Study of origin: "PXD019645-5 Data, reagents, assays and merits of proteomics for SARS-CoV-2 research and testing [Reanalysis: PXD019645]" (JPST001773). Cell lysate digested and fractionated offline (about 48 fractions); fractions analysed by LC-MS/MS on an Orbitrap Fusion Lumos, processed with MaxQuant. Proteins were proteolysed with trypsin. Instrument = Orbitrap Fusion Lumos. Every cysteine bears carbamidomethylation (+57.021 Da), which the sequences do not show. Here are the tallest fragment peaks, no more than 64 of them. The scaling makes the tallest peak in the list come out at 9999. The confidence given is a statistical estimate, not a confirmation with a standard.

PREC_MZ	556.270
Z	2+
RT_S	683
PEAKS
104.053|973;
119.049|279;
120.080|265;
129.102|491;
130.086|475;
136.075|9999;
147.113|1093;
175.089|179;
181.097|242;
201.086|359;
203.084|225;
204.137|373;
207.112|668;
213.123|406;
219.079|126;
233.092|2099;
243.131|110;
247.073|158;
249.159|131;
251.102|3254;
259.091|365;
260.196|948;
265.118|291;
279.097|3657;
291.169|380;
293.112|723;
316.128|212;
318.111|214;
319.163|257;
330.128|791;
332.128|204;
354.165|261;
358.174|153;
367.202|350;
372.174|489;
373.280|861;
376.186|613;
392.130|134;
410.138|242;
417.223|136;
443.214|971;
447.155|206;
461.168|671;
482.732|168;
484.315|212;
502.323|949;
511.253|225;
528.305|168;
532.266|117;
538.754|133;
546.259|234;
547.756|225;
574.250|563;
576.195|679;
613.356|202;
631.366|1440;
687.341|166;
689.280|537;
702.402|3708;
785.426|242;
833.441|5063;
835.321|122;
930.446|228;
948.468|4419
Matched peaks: 104.053 immonium M, 129.102 y1-H2O, 130.086 y1-NH3, 136.075 immonium Y, 147.113 y1, 175.089 int MA-CO, 201.086 int AE, 203.084 int MA, 219.079 int DM-CO, 247.073 int DM, 251.102 a2, 259.091 int EE, 260.196 y2, 279.097 b2, 318.111 int DMA, 330.128 int AEE, 332.128 int MAE, 354.165 int EEL-H2O, 372.174 int EEL, 373.280 y3, 392.130 b3-H2O, 410.138 b3, 417.223 y7++, 443.214 int AEEL, 447.155 int DMAE, 461.168 int MAEE, 484.315 y4-H2O, 502.323 y4, 547.756 precursor-NH3++, 613.356 y5-H2O, 631.366 y5, 702.402 y6, 833.441 y7, 948.468 y8
Leading candidate: YDMAEELIK
Match confidence: tentative, 60%
Not ruled out: YDMAEELLK (speculative, 35%)
Leucine and isoleucine cannot be told apart here.